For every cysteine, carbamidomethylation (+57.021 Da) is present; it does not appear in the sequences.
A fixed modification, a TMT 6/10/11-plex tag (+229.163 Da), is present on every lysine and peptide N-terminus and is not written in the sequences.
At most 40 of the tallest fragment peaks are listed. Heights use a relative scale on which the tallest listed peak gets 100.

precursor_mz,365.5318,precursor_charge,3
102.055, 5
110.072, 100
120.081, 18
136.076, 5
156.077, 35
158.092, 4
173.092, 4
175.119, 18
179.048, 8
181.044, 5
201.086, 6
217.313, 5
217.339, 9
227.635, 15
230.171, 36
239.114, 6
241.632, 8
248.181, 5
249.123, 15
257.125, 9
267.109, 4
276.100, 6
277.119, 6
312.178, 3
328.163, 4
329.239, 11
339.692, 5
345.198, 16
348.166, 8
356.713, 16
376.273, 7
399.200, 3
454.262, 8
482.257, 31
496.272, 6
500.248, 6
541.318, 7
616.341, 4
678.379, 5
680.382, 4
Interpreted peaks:
* 156.077 = y1
* 257.125 = y2
* 328.163 = y3
* 399.200 = y4
* 500.248 = y5
* 345.198 = b1
* 482.257 = b2
* 241.632 = b2^2
* 239.114 = y2-18
* 678.379 = b4-18
* 339.692 = b4-18^2
* 454.262 = a2
* 173.092 = int TA
* 110.072 = immonium H
* 230.171 = cleaved tag
Proposed sequence: DHLTAATH
Probability correct: 99%
PTMs: only the fixed ones
Formula: C44[13C]4H76N13[15N]O15
Theoretical neutral mass: 1093.5719 Da
Precursor error: +1.5 ppm
Matched intensity: 58%
Backbone bonds with an ion: 7 of 7
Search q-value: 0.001
Organism: Rattus norvegicus
Observed mass: 1093.574 Da
Cleavage: one end was not made by the enzyme
Order not fixed by the main ion series: none

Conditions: The biological material was derived from Rattus norvegicus. Proteolysis: trypsin. Spectra from Q Exactive HF, fragmentation method HCD.